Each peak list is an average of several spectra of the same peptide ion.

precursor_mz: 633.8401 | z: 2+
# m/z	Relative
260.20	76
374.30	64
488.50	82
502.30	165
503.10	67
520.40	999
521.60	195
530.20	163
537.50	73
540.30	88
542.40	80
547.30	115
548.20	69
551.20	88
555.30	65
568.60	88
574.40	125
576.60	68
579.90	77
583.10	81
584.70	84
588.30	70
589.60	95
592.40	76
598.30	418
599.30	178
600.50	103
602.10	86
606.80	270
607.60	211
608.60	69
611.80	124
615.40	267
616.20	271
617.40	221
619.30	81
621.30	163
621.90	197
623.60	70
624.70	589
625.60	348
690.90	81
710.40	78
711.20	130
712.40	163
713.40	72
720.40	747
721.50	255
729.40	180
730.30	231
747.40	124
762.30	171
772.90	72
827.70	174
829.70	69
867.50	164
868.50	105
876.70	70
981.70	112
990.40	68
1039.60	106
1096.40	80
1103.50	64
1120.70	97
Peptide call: LGDNFSLPYLK, 99%
Modified residues: none
Chemical formula: C60H91N13O17
Monoisotopic mass: 1265.6656 Da
Species: Schizosaccharomyces pombe
Residues the ladder does not order: L1-G2, S6-L7, P8-Y9
Fragment ions: [(260.20, "y2"), (502.30, "y4-H2O"), (503.10, "y4-H2O 13C"), (520.40, "y4"), (521.60, "y4 13C"), (530.20, "b5-NH3"), (547.30, "b5"), (616.20, "b6-H2O"), (624.70, "p-H2O++"), (720.40, "y6"), (721.50, "y6 13C"), (729.40, "b7-H2O"), (730.30, "b7-NH3"), (747.40, "b7"), (867.50, "y7"), (868.50, "y7 13C"), (981.70, "y8"), (990.40, "b9-NH3"), (1096.40, "y9"), (1103.50, "b10-NH3"), (1120.70, "b10")]

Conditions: Organism(s): Schizosaccharomyces pombe. Note that fragmentation was by CID. Fragment masses are of low resolution, good to about 0.5 m/z.